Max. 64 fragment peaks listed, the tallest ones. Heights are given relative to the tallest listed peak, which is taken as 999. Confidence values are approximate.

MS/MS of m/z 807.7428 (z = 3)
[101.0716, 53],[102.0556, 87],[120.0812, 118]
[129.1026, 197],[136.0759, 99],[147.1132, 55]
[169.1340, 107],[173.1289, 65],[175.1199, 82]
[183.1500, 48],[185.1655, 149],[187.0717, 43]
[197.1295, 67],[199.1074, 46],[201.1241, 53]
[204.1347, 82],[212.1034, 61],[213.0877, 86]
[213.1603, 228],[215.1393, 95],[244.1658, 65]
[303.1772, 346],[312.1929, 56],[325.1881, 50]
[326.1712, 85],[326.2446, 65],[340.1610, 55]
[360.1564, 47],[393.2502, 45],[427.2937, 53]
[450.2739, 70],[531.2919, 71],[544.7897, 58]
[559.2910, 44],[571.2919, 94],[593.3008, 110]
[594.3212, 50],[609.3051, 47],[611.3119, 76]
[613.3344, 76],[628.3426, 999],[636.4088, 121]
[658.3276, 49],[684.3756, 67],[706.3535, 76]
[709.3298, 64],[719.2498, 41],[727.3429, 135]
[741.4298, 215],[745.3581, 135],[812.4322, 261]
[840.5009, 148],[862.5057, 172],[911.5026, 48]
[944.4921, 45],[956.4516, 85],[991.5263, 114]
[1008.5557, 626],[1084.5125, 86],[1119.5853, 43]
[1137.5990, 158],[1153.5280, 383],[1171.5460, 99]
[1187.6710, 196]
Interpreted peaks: 147.11: y1, 204.13: y2, 450.27: y4, 613.33: y5, 684.38: y6, 812.43: y8, 911.50: y9, 1008.56: y10, 1137.60: y11, 199.11: b2, 312.19: b3, 571.29: b5, 658.33: b6, 745.36: b7, 956.45: b9, 1084.51: b10, 1171.55: b11, 129.10: y1-18, 991.53: y10-17, 1119.59: y11-18, 727.34: b7-18, 1153.53: b11-18, 325.19: internal PVGA, 326.17: internal EPV, 340.16: internal PNQ, 559.29: internal PVGAAY, 101.07: Q immonium, 102.06: E immonium, 120.08: F immonium, 136.08: Y immonium
Top candidate: TPLMQSSPNQSIEPVGAAYFVGK
Confidence: firm, 99%
Modified residues: none | Precursor error: +0.8 ppm | Share of listed intensity explained: 46% | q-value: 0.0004 | Measured neutral mass: 2420.207 Da | Residues the ladder does not order: T1-P2, M4-Q5, P8-N9, G16-A17, F20-V21

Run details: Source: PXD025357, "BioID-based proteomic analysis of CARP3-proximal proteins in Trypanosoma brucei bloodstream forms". The sample analysed here came from Trypanosoma brucei. Digestion of the proteins employed trypsin. Recorded on Q Exactive. Note that fragments of known charge are reported as if singly charged.